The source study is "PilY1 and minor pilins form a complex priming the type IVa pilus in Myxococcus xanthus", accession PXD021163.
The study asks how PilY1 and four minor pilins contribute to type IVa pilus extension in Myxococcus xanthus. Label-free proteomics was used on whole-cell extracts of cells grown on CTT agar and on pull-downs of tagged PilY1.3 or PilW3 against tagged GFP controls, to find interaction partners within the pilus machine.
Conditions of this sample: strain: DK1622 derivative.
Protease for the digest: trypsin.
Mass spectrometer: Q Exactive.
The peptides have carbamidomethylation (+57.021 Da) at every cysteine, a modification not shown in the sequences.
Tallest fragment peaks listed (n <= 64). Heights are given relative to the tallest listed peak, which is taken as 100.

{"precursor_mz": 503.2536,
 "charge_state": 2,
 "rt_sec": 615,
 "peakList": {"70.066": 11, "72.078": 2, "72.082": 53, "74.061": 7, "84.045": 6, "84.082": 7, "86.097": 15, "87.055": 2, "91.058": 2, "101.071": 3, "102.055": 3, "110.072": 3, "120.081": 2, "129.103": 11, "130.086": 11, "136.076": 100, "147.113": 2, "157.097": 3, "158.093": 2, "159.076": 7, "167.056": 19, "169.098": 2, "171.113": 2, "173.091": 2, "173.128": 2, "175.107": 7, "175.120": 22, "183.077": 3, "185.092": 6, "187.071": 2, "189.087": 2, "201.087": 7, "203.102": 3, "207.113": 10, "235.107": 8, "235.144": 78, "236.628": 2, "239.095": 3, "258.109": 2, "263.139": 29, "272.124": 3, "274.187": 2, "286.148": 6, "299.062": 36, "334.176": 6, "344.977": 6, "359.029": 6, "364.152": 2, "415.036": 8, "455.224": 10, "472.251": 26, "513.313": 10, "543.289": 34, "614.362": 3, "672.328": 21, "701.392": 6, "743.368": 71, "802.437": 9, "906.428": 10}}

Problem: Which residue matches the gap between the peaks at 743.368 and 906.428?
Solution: gap=163.060; residue=tyrosine (Y); residue mass=163.063

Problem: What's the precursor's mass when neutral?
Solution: 1004.493 Da, i.e. (m/z − 1.00728) × 2.

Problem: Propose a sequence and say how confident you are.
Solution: VYAEAPAER
Reliability: 99%
Competing matches: none

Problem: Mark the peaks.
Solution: 70.066 [immonium P]; 72.082 [immonium V]; 84.045 [immonium E-18]; 102.055 [immonium E]; 136.076 [immonium Y]; 158.093 [y1-17]; 169.098 [internal AP]; 173.091 [internal AE-28]; 175.120 [y1]; 183.077 [internal AE-18]; 201.087 [internal AE]; 207.113 [internal YA-28]; 235.107 [internal YA]; 235.144 [a2]; 236.628 [y4^2]; 263.139 [b2]; 272.124 [internal AEA]; 286.148 [y2-18]; 334.176 [b3]; 364.152 [internal YAE]; 455.224 [y4-17]; 472.251 [y4]; 543.289 [y5]; 672.328 [y6]; 743.368 [y7]; 906.428 [y8]

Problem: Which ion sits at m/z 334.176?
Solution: You are looking at b3 at m/z 334.176, which corresponds to the first 3 residues (VYA), charge 1+.

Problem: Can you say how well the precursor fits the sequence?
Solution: Calculated m/z: 503.2536; error: -0.1 ppm.

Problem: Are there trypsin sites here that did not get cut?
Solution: None were missed.

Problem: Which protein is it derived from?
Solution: HAD-superfamily hydrolase, subfamily IIB (MXAN_3281, Q1D793), residues 100 to 108.